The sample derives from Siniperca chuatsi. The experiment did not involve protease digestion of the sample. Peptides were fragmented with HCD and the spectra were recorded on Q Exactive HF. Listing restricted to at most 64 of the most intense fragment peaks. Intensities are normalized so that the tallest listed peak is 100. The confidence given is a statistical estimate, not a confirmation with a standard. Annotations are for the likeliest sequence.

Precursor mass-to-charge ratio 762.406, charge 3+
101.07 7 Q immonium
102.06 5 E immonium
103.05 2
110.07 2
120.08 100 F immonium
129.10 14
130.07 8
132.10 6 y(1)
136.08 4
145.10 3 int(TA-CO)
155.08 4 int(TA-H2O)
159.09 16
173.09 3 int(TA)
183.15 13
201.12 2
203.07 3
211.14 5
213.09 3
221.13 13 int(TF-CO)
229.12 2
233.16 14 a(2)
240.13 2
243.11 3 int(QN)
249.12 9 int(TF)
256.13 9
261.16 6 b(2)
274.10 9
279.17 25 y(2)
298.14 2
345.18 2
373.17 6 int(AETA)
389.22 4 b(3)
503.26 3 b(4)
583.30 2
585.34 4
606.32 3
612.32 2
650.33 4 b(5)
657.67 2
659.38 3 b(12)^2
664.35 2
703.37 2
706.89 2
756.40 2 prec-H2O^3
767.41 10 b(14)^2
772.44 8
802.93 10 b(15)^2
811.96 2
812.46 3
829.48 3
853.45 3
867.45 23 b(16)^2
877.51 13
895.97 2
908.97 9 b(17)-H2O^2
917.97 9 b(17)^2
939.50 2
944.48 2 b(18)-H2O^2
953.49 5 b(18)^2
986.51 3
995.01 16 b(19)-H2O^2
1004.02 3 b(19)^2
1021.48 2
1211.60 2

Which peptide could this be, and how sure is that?
FLQNFKAGARALTDAETATFL (prob. 99%)

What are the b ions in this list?
b2, b3, b4, b5, b12, b14, b15, b16, b17, b18 and b19.

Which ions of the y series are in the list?
y1 and y2.